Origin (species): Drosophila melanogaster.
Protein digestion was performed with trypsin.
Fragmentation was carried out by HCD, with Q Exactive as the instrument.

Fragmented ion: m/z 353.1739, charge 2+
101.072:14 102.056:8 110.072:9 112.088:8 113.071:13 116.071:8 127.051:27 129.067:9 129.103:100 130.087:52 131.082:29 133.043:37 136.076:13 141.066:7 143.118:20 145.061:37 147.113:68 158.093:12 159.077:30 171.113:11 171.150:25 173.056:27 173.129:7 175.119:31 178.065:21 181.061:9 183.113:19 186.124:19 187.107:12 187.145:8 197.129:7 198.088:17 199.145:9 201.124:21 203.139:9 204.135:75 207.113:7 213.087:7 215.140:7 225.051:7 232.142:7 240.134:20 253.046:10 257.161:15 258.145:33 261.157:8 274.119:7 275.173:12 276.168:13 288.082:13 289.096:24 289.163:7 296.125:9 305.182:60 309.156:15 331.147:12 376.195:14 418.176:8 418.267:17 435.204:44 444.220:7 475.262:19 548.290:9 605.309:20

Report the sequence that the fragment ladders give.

The precursor ion (m/z 353.1739, charge 2+) has a neutral mass of 704.333 Da.

y series from the C-terminal end, starting value H2O + H+ (19.018):
y1 147.113: +128.095 = K
y2 204.135: +57.022 = G
y3 305.182: +101.047 = T
y4 418.267: +113.085 = L/I
The whole peptide (MH+) lies 287.07 above the last y ion, matching an unread stretch

b ladder (N-terminus first), start = proton (1.007):
b2 173.056: +172.049 = possibly D + G
b3 288.082: +115.026 = D

Putting the steps together: {172.049}DLTGK. This is not a full sequence. Each L may be isoleucine.

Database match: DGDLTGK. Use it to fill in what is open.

172.049 Da is DG, whose residues add up to 172.048.
Its calculated mass is 704.334 Da, and the precursor gives 704.333.

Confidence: 98%
Annotation: 147.113 (y1), 204.135 (y2), 305.182 (y3), 418.267 (y4), 173.056 (b2), 288.082 (b3), 129.103 (y1-H2O), 130.087 (y1-NH3), 186.124 (y2-H2O), 187.107 (y2-NH3), 201.124 (y4-NH3++), 258.145 (y5-H2O++), 145.061 (a2)